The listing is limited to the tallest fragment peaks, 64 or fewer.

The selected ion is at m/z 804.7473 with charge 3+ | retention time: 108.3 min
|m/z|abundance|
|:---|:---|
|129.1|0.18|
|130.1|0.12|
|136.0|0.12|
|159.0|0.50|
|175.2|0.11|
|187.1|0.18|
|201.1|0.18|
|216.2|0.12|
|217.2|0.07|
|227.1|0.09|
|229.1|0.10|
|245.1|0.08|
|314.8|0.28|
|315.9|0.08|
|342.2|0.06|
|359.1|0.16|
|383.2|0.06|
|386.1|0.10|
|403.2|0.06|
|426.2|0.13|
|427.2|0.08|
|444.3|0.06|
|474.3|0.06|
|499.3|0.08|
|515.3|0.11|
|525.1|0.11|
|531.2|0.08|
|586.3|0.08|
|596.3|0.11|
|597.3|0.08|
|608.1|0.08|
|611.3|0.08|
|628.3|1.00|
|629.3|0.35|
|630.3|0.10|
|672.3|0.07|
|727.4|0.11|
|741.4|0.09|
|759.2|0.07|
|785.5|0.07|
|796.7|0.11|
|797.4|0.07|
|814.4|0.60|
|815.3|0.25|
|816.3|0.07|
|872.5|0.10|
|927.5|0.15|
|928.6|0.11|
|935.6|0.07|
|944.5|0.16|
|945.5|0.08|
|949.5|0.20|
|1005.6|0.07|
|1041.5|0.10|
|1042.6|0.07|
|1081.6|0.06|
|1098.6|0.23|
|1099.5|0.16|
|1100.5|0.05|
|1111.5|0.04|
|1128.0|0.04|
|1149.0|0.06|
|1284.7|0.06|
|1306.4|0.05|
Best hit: EVSQVALLSNSWGNIWPGDAIR (99%)
Modified residues: none | Monoisotopic mass: 2411.2234 Da | Precursor error: -1.4 ppm | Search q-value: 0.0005
Marked peaks: imm. W 159.0, y1 175.2, a2 201.1, b2 229.1, y6++ 314.8, y3-NH3 342.2, y3 359.1, b4-H2O 426.2, b4 444.3, y4 474.3, a5 515.3, y5 531.2, a6 586.3, b6-H2O 596.3, y6-NH3 611.3, y6 628.3, y6 13C 629.3, b7 727.4, y7-NH3 797.4, y7 814.4, y7 13C 815.3, y8 or b9 927.5, y17++ 935.6, y9 or b10 1041.5, y10 1098.6, y10 13C 1099.5, b11-NH3 1111.5, y11 1284.7

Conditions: Species: Xenopus laevis. Experimental condition: material: egg extract; extract: biotinylated H3.3 N-terminal tail peptide pull-down, streptavidin beads. Protease: trypsin. Mass spectrometer: Orbitrap Fusion. Fragmentation method: HCD. Low-resolution MS/MS; allow 0.5 m/z on fragment masses.